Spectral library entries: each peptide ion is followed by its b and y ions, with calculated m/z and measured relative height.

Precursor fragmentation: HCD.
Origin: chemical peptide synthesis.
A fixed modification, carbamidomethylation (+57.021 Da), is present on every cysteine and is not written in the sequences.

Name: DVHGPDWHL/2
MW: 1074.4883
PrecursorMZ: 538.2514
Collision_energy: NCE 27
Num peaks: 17
132.1019 30 y1
215.1026 30 b2
269.1608 230 y2
352.1616 500 b3
409.1830 120 b4
431.2037 999 y7++
455.2401 290 y3
472.7041 270 b8++
480.7379 110 y8++
506.2358 20 b5
570.2671 10 y4
621.2627 280 b6
667.3198 160 y5
724.3413 569 y6
807.3420 150 b7
861.4002 110 y7
944.4009 20 b8

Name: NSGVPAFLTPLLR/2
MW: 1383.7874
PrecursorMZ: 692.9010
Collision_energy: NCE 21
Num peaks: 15
202.0822 100 b2
259.1037 400 b3
358.1721 639 b4
498.3398 40 y4
514.3186 370 y9++
526.2620 10 b6
563.8528 10 y10++
599.3875 40 y5
673.3304 10 b7
712.4716 30 y6
786.4145 10 b8
859.5400 30 y7
930.5771 10 y8
1027.6299 999 y9
1183.7197 20 y11

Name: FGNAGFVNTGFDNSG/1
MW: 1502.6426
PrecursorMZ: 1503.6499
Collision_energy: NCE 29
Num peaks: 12
319.1401 242 b3
390.1772 379 b4
594.2671 651 b6
596.2311 212 y6
693.3355 681 b7
697.2787 500 y7
807.3784 545 b8
811.3217 999 y8
908.4261 651 b9
910.3901 227 y9
1114.4800 242 y11
1227.5430 272 b12

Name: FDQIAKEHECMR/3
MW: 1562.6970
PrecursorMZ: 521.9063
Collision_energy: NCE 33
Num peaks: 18
175.1190 200 y1
263.1026 280 b2
306.1594 30 y2
366.6494 180 y5++
391.1612 220 b3
431.1707 40 y6++
466.1901 200 y3
495.2182 440 y7++
504.2453 30 b4
530.7368 999 y8++
587.2788 619 y9++
595.2327 370 y4
651.3081 330 y10++
708.8215 769 y11++
732.2916 649 y5
861.3342 509 y6
989.4291 220 y7
1060.4663 360 y8

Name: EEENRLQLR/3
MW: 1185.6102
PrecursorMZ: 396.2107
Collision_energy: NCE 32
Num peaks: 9
175.1190 420 y1
259.0925 20 b2
288.2030 310 y2
343.2270 260 y5++
400.2485 969 y6++
416.2616 340 y3
464.7698 999 y7++
529.2911 150 y8++
529.3456 170 y4

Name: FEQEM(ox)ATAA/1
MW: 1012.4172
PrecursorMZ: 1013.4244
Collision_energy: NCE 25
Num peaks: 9
277.1183 120 b2
480.2122 330 y5
534.2195 430 b4
609.2549 170 y6
681.2549 699 b5
737.3134 260 y7
752.2920 999 b6
853.3397 869 b7
924.3768 899 b8

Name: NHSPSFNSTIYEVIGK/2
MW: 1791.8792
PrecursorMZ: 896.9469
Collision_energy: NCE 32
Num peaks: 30
147.1128 170 y1
204.1343 250 y2
252.1091 999 b2
317.2183 180 y3
339.1411 390 b3
416.2867 90 y4
486.7121 10 b9++
543.2542 30 b10++
545.3293 50 y5
624.7858 10 b11++
670.2944 10 b6
689.3071 10 b12++
708.3926 110 y6
727.8799 20 y13++
771.3959 20 y14++
784.3373 10 b7
821.4767 20 y7
839.9254 20 y15++
922.5244 30 y8
972.4170 30 b9
1009.5565 30 y9
1085.5011 70 b10
1123.5994 20 y10
1270.6677 20 y11
1357.6998 30 y12
1377.6069 50 b12
1454.7526 200 y13
1476.6754 30 b13
1541.7845 60 y14
1589.7594 20 b14

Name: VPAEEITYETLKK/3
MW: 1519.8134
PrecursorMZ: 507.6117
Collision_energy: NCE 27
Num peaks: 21
147.1128 48 y1
197.1284 64 b2
245.1734 16 y4++
275.2078 32 y2
388.2918 32 y3
391.2263 81 y6++
441.7502 64 y7++
489.3395 129 y4
526.2507 81 b5
562.8135 48 y9++
618.3821 145 y5
627.3348 81 y10++
639.3348 81 b6
662.8534 370 y11++
711.3798 999 y12++
740.3825 48 b7
781.4454 177 y6
882.4931 129 y7
995.5771 32 y8
1124.6198 32 y9
1253.6624 32 y10

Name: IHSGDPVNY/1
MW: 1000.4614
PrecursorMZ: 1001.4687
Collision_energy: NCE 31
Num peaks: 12
182.0812 20 y1
251.1503 779 b2
296.1241 190 y2
338.1823 240 b3
395.1925 40 y3
492.2453 500 y4
510.2307 999 b5
607.2834 100 b6
706.3519 240 b7
751.3257 80 y7
820.3948 180 b8
888.3846 200 y8

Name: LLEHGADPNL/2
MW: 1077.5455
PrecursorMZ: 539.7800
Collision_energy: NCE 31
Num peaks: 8
132.1019 140 y1
343.1976 120 y3
493.2769 110 b4
621.3355 140 b6
736.3624 999 b7
833.4152 130 b8
947.4581 250 b9
965.4687 60 y9

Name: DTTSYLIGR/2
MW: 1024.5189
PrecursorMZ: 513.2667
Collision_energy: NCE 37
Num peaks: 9
175.1190 190 y1
217.0819 240 b2
232.1404 330 y2
318.1296 10 b3
345.2245 470 y3
458.3085 759 y4
621.3719 819 y5
708.4039 999 y6
809.4516 759 y7

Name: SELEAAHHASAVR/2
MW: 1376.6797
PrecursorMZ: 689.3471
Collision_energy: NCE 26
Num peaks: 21
175.1190 490 y1
217.0819 300 b2
330.1660 200 b3
389.2094 210 y7++
432.2565 240 y4
459.2086 230 b4
460.2465 749 y9++
503.2936 350 y5
524.7678 360 y10++
530.2457 180 b5
581.3098 839 y11++
601.2828 230 b6
602.2913 140 b12++
640.3525 989 y6
738.3417 440 b7
777.4114 999 y7
848.4485 569 y8
875.4006 320 b8
919.4857 460 y9
1048.5283 230 y10
1203.5753 160 b12

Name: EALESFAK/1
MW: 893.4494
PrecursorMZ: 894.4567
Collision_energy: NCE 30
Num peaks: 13
147.1128 220 y1
201.0870 420 b2
218.1499 380 y2
314.1711 350 b3
365.2183 609 y3
443.2137 210 b4
452.2504 999 y4
530.2457 390 b5
581.2930 410 y5
677.3141 120 b6
694.3770 220 y6
748.3512 70 b7
765.4141 120 y7

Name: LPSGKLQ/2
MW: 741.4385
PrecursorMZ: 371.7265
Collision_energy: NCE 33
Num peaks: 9
147.0764 160 y1
211.1441 70 b2
260.1605 150 y2
315.1845 879 y6++
388.2554 100 y3
445.2769 220 y4
483.2926 220 b5
532.3090 999 y5
629.3617 230 y6